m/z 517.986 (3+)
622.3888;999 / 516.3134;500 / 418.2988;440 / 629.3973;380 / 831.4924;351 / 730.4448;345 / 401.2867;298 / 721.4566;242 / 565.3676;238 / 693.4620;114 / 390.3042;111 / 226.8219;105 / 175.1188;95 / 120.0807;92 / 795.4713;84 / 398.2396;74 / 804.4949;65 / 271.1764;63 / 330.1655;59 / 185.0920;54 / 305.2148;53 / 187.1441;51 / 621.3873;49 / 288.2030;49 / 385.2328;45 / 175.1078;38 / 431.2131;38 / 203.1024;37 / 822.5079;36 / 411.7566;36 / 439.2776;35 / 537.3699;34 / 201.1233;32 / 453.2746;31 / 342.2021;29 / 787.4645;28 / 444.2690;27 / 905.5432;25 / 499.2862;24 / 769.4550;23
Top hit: (tmtpro)-LFGVTTLDIIR (confidence 0.99)
Molecular formula: C66[13C]7H123N15[15N]2O19
Calculated mass: 1550.9357 Da
Matched intensity: 89%
Bond coverage: 10 of 10
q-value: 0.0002
Measured neutral mass: 1550.936 Da
Identified fragments: 175.12 = y1+; 288.20 = y2+; 401.29 = y3+; 516.31 = y4+; 629.40 = y5+; 730.44 = y6+; 831.49 = y7+; 418.30 = b1+; 565.37 = b2+; 622.39 = b3+; 721.46 = b4+; 822.51 = b5+; 271.18 = y2-NH3+; 499.29 = y4-NH3+; 804.49 = b5-H2O+; 905.54 = b6-H2O+; 390.30 = a1+; 537.37 = a2+; 693.46 = a4+; 175.11 = int(TT-CO); 185.09 = int(TT-H2O); 201.12 = int(VT); 203.10 = int(TT); 330.17 = int(TLD); 342.20 = int(LDI); 431.21 = int(TTLD); 120.08 = imm(F); 305.21 = intact tag

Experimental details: Digested with trypsin. Spectra from Orbitrap Fusion Lumos.